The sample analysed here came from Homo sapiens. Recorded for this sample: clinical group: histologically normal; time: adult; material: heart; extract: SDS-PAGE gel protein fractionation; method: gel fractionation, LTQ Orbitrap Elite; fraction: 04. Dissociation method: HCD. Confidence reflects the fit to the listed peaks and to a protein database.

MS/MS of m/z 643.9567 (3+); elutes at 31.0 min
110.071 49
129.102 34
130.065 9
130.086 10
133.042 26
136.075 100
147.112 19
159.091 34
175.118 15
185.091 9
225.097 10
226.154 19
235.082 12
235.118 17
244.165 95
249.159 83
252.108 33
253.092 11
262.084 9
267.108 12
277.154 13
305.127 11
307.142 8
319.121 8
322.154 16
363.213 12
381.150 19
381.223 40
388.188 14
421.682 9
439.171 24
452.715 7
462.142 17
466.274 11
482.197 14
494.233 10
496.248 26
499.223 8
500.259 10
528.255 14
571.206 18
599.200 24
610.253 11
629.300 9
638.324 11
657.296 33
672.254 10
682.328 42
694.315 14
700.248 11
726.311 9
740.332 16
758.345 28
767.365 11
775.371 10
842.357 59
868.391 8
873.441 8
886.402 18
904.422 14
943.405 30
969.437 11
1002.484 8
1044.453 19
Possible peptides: {"YINHQ[Deamidated]TQTTC[Carbamidomethyl]WDHPK": "high", "YIN[Deamidated]HQTQTTC[Carbamidomethyl]WDHPK": "very low"}
Modifications: deamidation on Q5 and carbamidomethylation on C10
Formula: C84H120N24O27S
Theoretical neutral mass: 1928.8475 Da
Share of listed intensity explained: 80%
Backbone bonds with an ion: 12 of 14
Organism: Homo sapiens
Ion assignments for the first candidate: imm. Y 136.075; y2 244.165; a2 249.159; y6 842.357; imm. H 110.071; y5 682.328; y3 381.223; y1-H2O 129.102; imm. W 159.091; int(NH) 252.108; b5 657.296; y7 943.405; b6 758.345; y4 496.248; imm. C(cam) 133.042; int(C[Carbamidomethyl]WDH) 599.200; int(WDH) 439.171; int(NHQ[Deamidated]) 381.150; y2-H2O 226.154; y1 147.112; y8 1044.453; b7 886.402; int(C[Carbamidomethyl]WD) 462.142; int(HP) 235.118; b6-H2O 740.332; b4 528.255; int(NHQ[Deamidated]T) 482.197; b2 277.154; int(HQ[Deamidated]) 267.108; y3-H2O 363.213; int(DH) 253.092; b8-H2O 969.437; y1-NH3 130.086; b8^2+ 494.233; a4 500.259; int(DH-CO) 225.097; int(TC[Carbamidomethyl]) 262.084; y6^2+ 421.682; a5 629.300; b7-H2O 868.391